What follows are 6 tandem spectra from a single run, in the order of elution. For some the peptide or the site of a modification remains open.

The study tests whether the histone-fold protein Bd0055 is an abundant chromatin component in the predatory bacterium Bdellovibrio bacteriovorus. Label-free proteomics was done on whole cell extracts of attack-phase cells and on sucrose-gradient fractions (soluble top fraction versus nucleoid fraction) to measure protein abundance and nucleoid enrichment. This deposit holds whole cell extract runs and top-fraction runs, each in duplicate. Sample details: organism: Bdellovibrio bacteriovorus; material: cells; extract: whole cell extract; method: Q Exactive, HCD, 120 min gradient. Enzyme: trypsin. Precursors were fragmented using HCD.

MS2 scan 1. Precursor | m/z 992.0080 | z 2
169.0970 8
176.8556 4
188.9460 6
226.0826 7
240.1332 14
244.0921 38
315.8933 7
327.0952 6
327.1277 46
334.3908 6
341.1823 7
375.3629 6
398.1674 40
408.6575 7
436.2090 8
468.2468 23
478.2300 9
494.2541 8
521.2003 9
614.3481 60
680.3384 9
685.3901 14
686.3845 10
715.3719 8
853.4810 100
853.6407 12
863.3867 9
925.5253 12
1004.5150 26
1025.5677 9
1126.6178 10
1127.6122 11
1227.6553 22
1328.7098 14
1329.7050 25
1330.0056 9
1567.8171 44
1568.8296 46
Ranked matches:
1) NETAPAATTTTAPAAPAAEVK (90%)
Formula: C84H139N23O32
Neutral mass: 1982.001 Da
Identified fragments: y6 (614.3481); y7 (685.3901); y9 (853.4810); y11 (1025.5677); y12 (1126.6178); y13 (1227.6553); y14 (1328.7098); y17 (1567.8171); b2 (244.0921); b2-H2O (226.0826); b3-H2O (327.1277); b4-H2O (398.1674); internal AP (169.0970); internal APA (240.1332); internal TAPA (341.1823); internal PAAEV (468.2468); y12 M+1 (1127.6122); y17 M+1 (1568.8296)

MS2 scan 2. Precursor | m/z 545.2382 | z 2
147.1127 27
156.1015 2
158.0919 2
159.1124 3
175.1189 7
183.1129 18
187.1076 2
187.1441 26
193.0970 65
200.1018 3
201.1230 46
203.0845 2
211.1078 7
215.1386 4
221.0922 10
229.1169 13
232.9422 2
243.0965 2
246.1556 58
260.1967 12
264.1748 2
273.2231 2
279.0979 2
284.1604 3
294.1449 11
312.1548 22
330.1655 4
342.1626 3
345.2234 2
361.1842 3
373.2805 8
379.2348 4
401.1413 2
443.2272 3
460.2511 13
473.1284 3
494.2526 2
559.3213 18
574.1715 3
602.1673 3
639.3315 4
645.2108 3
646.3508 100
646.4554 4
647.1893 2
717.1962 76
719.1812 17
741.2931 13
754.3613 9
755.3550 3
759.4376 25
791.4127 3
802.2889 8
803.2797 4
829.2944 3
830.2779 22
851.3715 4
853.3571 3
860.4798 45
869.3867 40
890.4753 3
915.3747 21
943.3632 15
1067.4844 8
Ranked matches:
1) GYDDEDILK, carrying a sodium ion in place of a proton (+21.982 Da) at an undetermined site (90%)
Neutral mass: 1088.462 Da
Identified fragments: y1 (147.1127); y2 (260.1967); y3 (373.2805); y5 (639.3315); y6 (754.3613); y7 (869.3867); b2 (221.0922); b5 (602.1673); b6 (717.1962); b7 (830.2779); b8 (943.3632); y7-H2O (851.3715); a2 (193.0970); a5 (574.1715); a7 (802.2889); a8 (915.3747)

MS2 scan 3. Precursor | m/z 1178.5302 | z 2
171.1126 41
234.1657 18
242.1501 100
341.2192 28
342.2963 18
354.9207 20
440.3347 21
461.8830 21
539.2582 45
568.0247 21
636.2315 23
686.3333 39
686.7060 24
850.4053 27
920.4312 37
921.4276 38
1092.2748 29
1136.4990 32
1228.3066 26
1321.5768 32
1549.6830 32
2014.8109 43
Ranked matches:
1) GIAVADYDNNGQTDAYFSNYR at M+2 (75%)
2) GIAVADYDNN[Deamidated]GQTDAYFSNYR at M+1 (10%)
The 1 Da shift has two readings: isotope or deamidation.
Neutral mass: 2355.046 Da (M+2 peak)
Identified fragments under the best match: y4 (539.2582); y5 (686.3333); y7 (920.4312); y9 (1136.4990); y11 (1321.5768); y13 (1549.6830); b2 (171.1126); b3 (242.1501); b4 (341.2192); y7 M+1 (921.4276)

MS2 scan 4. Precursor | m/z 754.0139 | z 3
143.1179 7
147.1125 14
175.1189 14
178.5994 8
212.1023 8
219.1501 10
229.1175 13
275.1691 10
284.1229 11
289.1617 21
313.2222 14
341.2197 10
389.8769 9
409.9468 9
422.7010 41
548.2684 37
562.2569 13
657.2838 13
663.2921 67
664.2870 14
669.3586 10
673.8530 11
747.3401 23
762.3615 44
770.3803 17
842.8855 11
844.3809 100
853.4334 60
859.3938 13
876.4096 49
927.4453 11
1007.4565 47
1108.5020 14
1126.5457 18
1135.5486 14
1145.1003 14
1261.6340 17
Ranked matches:
1) FSPNGSTAEIFTMNVDGSEQK at M+1 (90%)
Formula: C96H147N25O36S
Neutral mass: 2259.020 Da (M+1 peak)
Identified fragments: y1 (147.1125); y2 (275.1691); y5 (548.2684); y6 (663.2921); y7 (762.3615); y8 (876.4096); y9 (1007.4565); y10 (1108.5020); y8-NH3 (859.3938)

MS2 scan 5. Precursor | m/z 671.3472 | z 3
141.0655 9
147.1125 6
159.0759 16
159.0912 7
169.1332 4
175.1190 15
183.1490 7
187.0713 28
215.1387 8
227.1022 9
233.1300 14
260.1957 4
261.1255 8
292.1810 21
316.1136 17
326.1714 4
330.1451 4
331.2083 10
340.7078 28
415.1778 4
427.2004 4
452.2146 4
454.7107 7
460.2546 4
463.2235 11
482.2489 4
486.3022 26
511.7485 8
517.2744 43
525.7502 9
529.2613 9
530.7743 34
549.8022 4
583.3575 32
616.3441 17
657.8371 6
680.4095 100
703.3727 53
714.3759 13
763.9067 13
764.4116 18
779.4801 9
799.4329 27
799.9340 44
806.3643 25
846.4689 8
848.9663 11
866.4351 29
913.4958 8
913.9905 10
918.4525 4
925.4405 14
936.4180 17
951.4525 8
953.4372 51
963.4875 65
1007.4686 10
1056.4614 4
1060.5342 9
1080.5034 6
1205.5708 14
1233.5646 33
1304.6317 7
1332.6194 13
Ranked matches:
1) GEEVAVLTDAPEVPPPITR with a sodium ion in place of a proton (+21.982 Da); the site is not settled (90%)
Neutral mass: 2011.020 Da
Identified fragments: y1 (175.1190); y4 (486.3022); y5 (583.3575); y5++ (292.1810); y6 (680.4095); y6++ (340.7078); y7 (779.4801); y12++ (657.8371); y13++ (714.3759); y14++ (763.9067); y16++ (848.9663); y17++ (913.4958); b2 (187.0713); b3 (316.1136); b4 (415.1778); b8 (799.4329); b9 (936.4180); b10 (1007.4686); b12 (1233.5646); b13 (1332.6194); a2 (159.0759); a12 (1205.5708); a13 (1304.6317); internal LT (215.1387); internal PE (227.1022); internal PEV (326.1714); y14++ M+1 (764.4116); y17++ M+1 (913.9905)

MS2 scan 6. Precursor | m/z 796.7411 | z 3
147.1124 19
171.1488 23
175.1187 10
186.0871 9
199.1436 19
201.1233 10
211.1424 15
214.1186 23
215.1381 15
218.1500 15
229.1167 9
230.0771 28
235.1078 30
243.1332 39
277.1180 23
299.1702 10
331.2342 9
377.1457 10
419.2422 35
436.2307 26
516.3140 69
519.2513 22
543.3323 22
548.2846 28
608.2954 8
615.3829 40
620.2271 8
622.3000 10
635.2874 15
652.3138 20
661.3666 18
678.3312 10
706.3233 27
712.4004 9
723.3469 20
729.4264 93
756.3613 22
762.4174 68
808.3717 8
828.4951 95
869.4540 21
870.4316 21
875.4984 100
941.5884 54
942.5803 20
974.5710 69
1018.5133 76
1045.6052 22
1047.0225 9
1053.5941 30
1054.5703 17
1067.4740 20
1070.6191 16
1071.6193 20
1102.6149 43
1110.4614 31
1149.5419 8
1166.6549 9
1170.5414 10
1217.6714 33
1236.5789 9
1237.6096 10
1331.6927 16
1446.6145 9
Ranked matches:
1) FGFSNVAFAN[Deamidated]NFEIVNVGQLAK at M+1 (45%)
2) FGFSNVAFANN[Deamidated]FEIVNVGQLAK at M+1 (40%)
Neutral mass: 2387.201 Da (M+1 peak)
Identified fragments under the best match: y1 (147.1124); y2 (218.1500); y3 (331.2342); y5 (516.3140); y6 (615.3829); y7 (729.4264); y8 (828.4951); y9 (941.5884); y10 (1070.6191); y11 (1217.6714); y19++ (1018.5133); b6 (652.3138); b7 (723.3469); b11 (1170.5414); b13 (1446.6145); y2-NH3 (201.1233); y7-NH3 (712.4004); y10-NH3 (1053.5941); b6-NH3 (635.2874); b7-NH3 (706.3233); internal GQ (186.0871); internal NV (214.1186); internal EI-CO (215.1381); internal N[Deamidated]N (230.0771); internal FS (235.1078); internal EI (243.1332); internal FE (277.1180); internal GQL (299.1702); internal N[Deamidated]NF (377.1457); y10 M+1 (1071.6193)